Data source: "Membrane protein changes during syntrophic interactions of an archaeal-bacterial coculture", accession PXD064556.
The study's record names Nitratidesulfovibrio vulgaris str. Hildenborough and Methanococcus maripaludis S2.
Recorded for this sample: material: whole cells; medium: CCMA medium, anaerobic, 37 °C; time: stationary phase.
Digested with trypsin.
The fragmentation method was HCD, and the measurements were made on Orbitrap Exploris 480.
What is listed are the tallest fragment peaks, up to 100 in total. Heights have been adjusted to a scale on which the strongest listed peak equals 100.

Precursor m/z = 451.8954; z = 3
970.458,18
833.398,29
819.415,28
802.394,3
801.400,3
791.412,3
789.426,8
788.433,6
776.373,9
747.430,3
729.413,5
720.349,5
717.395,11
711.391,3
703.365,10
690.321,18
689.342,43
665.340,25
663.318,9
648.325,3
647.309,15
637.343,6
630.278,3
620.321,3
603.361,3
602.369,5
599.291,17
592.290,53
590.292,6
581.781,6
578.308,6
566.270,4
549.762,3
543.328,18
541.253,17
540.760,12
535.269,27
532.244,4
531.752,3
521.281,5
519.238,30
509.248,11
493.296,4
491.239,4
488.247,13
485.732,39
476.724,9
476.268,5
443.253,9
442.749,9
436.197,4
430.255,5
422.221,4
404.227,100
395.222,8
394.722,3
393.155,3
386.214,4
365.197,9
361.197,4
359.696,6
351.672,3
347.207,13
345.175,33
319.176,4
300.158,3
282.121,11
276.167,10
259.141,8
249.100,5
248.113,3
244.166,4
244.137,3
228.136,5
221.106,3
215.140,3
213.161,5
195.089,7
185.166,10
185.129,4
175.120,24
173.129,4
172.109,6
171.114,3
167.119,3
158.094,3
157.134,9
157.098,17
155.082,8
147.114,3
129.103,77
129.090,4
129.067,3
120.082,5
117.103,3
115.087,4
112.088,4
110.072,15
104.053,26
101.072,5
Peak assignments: imm Q = 101.072, imm M = 104.053, imm H = 110.072, imm R-NH3 = 112.088, GA internal = 129.067, a2 = 129.103, PG internal = 155.082, b2 = 157.098, y1-NH3 = 158.094, y1 = 175.120, HG internal = 195.089, VQ internal = 228.136, y2-NH3 = 259.141, y2 = 276.167, HGS internal = 282.121, y7²⁺ = 345.175, y3 = 347.207, VQH internal = 365.197, y4-H2O = 386.214, y4 = 404.227, y10-H2O²⁺ = 476.724, y10²⁺ = 485.732, b5 = 521.281, y5 = 535.269, y11-H2O²⁺ = 540.760, y11-NH3²⁺ = 541.253, y11²⁺ = 549.762, b6 = 578.308, y6 = 592.290, y12²⁺ = 599.291, a7 = 637.343, b7 = 665.340, y7 = 689.342, y8 = 776.373, b9-H2O = 801.400, b9-NH3 = 802.394, b9 = 819.415, y9 = 833.398, y10 = 970.458
Leading candidate: GVVQHGSPGMGATR (0.99)
PTMs: none
Precursor error: +1.8 ppm
Explained intensity: 67%
Bond coverage: 12 of 13
Source protein: Small ribosomal subunit protein uS19 (rps19, Q6LX07)
Position in protein: 140-153
Protein's organism: Methanococcus maripaludis
Residues the ladder does not order: G1-V2
Probably mixed in: LADEIGRK (2+, m/z 451.26): y1 = 147.114, b2 = 185.129, b3 = 300.158, y5 = 602.369, y6 = 717.395, y7 = 788.433